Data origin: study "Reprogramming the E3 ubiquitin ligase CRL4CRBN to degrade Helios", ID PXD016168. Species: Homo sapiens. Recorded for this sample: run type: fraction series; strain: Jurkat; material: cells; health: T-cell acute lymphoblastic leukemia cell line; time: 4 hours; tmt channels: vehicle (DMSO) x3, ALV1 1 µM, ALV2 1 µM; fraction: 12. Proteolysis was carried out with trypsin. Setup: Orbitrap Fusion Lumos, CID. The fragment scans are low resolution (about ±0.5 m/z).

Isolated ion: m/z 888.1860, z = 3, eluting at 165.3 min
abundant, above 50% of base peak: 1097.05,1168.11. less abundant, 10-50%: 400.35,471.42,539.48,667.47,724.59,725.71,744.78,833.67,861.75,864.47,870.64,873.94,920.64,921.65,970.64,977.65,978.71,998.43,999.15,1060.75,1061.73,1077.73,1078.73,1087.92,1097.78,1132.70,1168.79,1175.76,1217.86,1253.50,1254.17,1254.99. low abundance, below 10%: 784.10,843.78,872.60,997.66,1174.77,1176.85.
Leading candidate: (tmt)-VAAPVGPVGPTPTVLPMGAPVPRPR
P(correct): 0.90
Not ruled out: none close
Elemental formula: C119[13C]4H205N32[15N]O30S
Monoisotopic mass: 2661.5355 Da
Mass error: +0.2 ppm
Share of listed intensity explained: 51%
Residues the ladder does not order: P4-V5, P7-V8, P10-T11, P12-L15, P16-R25
Matched peaks:
b2	400.35
b3	471.42
y10^2	539.48
b5	667.47
b6	724.59
b6 isotope	725.71
y14^2	744.78
y16^2	843.78
b8	920.64
b9	977.65
b9 isotope	978.71
y10	1077.73
y10 isotope	1078.73
y22^2	1097.05
y24^2	1168.11
b11	1175.76
b11 isotope	1176.85